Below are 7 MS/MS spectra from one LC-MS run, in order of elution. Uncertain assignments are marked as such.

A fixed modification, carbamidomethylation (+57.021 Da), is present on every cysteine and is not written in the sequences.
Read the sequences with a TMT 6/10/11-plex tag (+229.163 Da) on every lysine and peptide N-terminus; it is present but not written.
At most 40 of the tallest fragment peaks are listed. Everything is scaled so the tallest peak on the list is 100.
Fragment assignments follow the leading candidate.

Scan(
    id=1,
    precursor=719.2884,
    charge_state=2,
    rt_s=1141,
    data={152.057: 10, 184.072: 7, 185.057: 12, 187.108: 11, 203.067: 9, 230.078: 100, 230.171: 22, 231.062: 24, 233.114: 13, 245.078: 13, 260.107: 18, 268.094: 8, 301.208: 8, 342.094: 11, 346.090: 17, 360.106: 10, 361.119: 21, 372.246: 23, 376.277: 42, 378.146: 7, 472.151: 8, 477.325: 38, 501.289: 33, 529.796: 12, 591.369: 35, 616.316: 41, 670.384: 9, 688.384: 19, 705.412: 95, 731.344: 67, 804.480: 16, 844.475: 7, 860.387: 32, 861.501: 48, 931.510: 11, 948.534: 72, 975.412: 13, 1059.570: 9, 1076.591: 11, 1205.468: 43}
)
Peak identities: 233.114 y2 +VD | 301.208 b1 +A | 372.246 b2 +A | 501.289 b3 +E | 616.316 b4 +D | 731.344 b5 +D | 860.387 b6 +E | 975.412 b7 +D | 1205.468 b9 +DD | 342.094 int EDD-H2O | 346.090 int DDD | 360.106 int EDD | 230.171 tag ion
Best candidate: AAEDDEDDDVD
P(correct): 0.99
Not ruled out: none
Mods: only the fixed ones; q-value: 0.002; From protein: Prothymosin alpha (PTMA, P06454); Location: 91-101; Order taken from the database: V10-D11

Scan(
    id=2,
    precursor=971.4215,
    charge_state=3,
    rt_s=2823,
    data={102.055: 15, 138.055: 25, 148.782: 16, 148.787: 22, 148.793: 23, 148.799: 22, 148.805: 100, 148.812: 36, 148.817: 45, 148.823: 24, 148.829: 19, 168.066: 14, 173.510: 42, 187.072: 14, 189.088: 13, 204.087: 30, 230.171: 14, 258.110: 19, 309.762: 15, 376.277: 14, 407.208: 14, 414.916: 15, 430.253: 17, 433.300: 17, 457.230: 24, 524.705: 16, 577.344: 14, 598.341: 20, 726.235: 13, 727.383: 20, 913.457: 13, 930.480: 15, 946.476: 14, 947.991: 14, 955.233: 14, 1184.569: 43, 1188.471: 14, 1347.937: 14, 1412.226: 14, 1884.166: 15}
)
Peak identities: 430.253 b2 +EA | 598.341 b4 +PA | 727.383 b5 +E | 913.457 b7 +GE | 1184.569 b10 +AAE | 189.088 y2-H2O | 102.055 E immonium | 230.171 tag ion
Best candidate: EAPAEGEAAEPGS(ph)PTAAEGEAASAASSTS
P(correct): 0.40
Not ruled out: EAPAEGEAAEPGSPTAAEGEAAS(ph)AASSTS (0.05); EAPAEGEAAEPGSPTAAEGEAASAAS(ph)STS (0.05)
These differ only in where the modification sits.

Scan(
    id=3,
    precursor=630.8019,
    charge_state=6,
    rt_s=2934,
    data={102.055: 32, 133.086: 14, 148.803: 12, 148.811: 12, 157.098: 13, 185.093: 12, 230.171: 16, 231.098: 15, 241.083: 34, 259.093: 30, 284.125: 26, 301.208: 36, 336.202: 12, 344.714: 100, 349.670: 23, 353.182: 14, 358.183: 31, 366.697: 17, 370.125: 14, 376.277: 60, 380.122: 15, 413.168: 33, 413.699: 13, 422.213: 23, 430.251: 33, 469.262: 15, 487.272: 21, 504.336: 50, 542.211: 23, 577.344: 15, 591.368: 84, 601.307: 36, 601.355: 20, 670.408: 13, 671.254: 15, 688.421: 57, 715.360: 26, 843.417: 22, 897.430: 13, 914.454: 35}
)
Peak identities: 376.277 y1 +K | 504.336 y2 +Q | 591.368 y3 +S | 688.421 y4 +P | 344.714 y4²⁺ | 577.344 y9²⁺ | 301.208 b1 +A | 430.251 b2 +E | 487.272 b3 +G | 715.360 b5 +NN | 843.417 b6 +Q | 914.454 b7 +A | 670.408 y4-H2O | 336.202 y4-NH3²⁺ | 469.262 b3-H2O | 897.430 b7-NH3 | 157.098 int PS-CO | 185.093 int PS | 231.098 int EE-CO | 241.083 int EE-H2O | 259.093 int EE | 284.125 int PGE | 353.182 int PPAS | 413.168 int PGEE | 542.211 int PGEEE | 671.254 int PGEEEE | 102.055 E immonium | 230.171 tag ion
Best candidate: AEGNNQAPGEEEEEEEEATNTHPPASLPSQK isolated at M+2
P(correct): 0.85
Not ruled out: none
Mods: only the fixed ones; From protein: Chromogranin-A (CHGA, P10645); Location: 163-193; Order taken from the database: P8-H22, P23-L27

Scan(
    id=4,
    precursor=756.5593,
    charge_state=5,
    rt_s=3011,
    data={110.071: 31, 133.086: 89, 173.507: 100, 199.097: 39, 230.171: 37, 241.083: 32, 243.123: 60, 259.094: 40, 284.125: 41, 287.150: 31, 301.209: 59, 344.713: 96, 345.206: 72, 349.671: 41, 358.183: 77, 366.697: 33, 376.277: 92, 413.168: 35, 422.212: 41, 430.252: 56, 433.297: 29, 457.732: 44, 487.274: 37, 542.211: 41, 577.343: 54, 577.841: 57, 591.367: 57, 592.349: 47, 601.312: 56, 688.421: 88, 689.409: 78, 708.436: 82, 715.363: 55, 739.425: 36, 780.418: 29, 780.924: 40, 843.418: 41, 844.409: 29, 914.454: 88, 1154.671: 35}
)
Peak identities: 376.277 y1 +K | 591.367 y3 +SQ | 688.421 y4 +P | 344.713 y4²⁺ | 577.343 y9²⁺ | 301.209 b1 +A | 430.252 b2 +E | 487.274 b3 +G | 601.312 b4 +N | 715.363 b5 +N | 843.418 b6 +Q | 914.454 b7 +A | 284.125 int PGE | 413.168 int PGEE | 542.211 int PGEEE | 110.071 H immonium | 230.171 tag ion | 577.841 y9²⁺ 13C
Best candidate: AEGNNQAPGEEEEEEEEATNTHPPASLPSQK isolated at M+1
P(correct): 0.70
Not ruled out: AEGNNQAPGEEEEEEEEATNTHPPASLPSQ(deam)K (0.15)
Deamidation and a 13C precursor both add about 1 Da.

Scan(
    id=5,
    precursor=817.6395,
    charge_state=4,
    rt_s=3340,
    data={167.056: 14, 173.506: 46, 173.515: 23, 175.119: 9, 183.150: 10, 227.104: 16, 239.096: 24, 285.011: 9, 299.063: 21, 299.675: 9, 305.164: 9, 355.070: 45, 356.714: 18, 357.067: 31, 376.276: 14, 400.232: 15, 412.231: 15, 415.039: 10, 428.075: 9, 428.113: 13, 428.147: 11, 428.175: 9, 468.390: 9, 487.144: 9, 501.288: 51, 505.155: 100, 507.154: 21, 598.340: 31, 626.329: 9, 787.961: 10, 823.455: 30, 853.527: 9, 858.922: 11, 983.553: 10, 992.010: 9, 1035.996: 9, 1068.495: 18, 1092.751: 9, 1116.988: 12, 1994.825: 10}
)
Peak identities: 175.119 y1 +R | 400.232 y3 +PQ | 626.329 y5 +PE | 1116.988 y19²⁺ | 501.288 b3 +VGD | 598.340 b4 +P | 823.455 b6 +PQ
Best candidate: VGDPPQPLPEEPM(ox)EVQGAERAS(ph)PEPQR isolated at M+2
P(correct): 0.65
Not ruled out: VGDPPQPLP(ox)EEPMEVQGAERAS(ph)PEPQR isolated at M+2 (0.10); VGDPPQPLPEEP(ox)MEVQGAERAS(ph)PEPQR isolated at M+2 (0.10)
These differ only in where the modification sits.
From protein: Large proline-rich protein BAG6 (BAG6, P46379); Location: 943-969

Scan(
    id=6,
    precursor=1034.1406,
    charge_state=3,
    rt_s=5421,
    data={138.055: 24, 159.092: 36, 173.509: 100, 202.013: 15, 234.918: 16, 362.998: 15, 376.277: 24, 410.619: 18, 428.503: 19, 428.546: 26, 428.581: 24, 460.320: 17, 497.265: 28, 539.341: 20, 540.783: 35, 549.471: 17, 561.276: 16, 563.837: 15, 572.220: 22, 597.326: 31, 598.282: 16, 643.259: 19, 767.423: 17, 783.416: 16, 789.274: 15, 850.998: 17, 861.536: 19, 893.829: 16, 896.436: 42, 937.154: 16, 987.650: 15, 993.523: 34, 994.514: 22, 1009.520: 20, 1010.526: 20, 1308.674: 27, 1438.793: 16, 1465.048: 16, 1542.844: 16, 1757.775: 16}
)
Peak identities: 376.277 y1 +K | 539.341 y2 +Y | 767.423 y4 +NN | 993.523 y6 +PE | 497.265 y6²⁺ | 597.326 b3 +GFY | 896.436 b6 +PSD | 1009.520 b7 +I | 159.092 W immonium | 1010.526 b7 13C
Best candidate: GFYPSDIS(ph)VEWESN(deam)GQPENNYK isolated at M+1
P(correct): 0.80
Not ruled out: GFYPSDIS(ph)VEWESNGQ(deam)PENNYK isolated at M+1 (0.05)
From protein: Immunoglobulin heavy constant gamma 2 (IGHG2, P01859); Location: 250-271

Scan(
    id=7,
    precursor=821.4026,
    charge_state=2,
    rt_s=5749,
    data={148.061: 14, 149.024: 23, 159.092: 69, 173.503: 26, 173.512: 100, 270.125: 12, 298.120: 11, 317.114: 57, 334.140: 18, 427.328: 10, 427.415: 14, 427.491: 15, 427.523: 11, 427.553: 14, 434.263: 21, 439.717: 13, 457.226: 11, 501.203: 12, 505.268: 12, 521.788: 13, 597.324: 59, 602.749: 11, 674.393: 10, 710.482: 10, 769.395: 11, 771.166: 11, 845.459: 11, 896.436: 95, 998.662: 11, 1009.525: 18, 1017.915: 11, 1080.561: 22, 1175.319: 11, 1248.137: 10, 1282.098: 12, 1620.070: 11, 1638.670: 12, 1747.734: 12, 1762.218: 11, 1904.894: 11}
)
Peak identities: 148.061 y1 +E | 334.140 y2 +W | 434.263 b2 +GF | 597.324 b3 +Y | 896.436 b6 +PSD | 1009.525 b7 +I | 1080.561 b8 +A | 159.092 W immonium
Best candidate: GFYPSDIAVEWE
P(correct): 0.99
Not ruled out: none
Mods: only the fixed ones; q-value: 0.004; Order taken from the database: G1-F2, P4-D6, V9-E10

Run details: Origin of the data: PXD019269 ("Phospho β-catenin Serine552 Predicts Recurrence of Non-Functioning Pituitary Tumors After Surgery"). Organism: Homo sapiens. Sample conditions: material: pituitary tumour tissue; clinical group: non-functioning pituitary tumour; extract: TiO2 phosphopeptide enrichment; tmt channels: non-invasive/non-recurrent (126), invasive (127, 129), recurrent (130); fraction: bRPLC fraction 5. Digested with trypsin. Instrument: LTQ Orbitrap, HCD.